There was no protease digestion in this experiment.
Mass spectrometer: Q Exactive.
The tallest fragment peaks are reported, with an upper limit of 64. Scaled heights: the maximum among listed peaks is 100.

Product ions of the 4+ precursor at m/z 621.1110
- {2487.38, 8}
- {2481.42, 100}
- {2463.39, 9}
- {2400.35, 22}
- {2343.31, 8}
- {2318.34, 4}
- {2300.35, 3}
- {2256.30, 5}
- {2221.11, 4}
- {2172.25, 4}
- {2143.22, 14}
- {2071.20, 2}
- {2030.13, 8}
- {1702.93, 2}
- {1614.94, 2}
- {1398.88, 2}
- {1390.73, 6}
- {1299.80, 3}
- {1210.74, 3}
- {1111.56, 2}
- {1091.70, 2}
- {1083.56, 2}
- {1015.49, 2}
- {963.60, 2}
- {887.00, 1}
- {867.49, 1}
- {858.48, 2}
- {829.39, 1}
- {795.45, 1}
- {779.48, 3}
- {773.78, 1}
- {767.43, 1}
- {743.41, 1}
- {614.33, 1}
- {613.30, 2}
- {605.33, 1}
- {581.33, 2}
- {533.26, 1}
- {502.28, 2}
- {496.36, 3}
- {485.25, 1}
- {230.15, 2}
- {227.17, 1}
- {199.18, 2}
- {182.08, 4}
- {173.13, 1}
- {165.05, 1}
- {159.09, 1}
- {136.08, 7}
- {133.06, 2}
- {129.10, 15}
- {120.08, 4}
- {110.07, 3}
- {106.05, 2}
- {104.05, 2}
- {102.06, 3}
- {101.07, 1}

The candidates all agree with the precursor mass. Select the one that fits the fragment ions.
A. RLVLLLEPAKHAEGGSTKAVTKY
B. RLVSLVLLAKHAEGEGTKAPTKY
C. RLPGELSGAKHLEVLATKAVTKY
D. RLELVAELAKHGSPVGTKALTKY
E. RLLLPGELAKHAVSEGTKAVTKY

E, i.e. RLLLPGELAKHAVSEGTKAVTKY. In terms of matched b and y ions, the counts are 6 for A, 5 for B, 6 for C, 4 for D and 18 for E.

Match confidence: 0.99
Marked peaks: 102.06 -> imm(E), 110.07 -> imm(H), 136.08 -> imm(Y), 182.08 -> y1, 496.36 -> b4, 581.33 -> y5, 779.48 -> b7, 795.45 -> y15++, 867.49 -> y8, 887.00 -> b17++, 963.60 -> b9, 1083.56 -> y10, 1091.70 -> b10, 1210.74 -> b11-H2O, 1299.80 -> b12, 1390.73 -> y13, 1398.88 -> b13, 1614.94 -> b15, 1702.93 -> y16, 2071.20 -> b20, 2172.25 -> b21, 2300.35 -> b22, 2481.42 -> precursor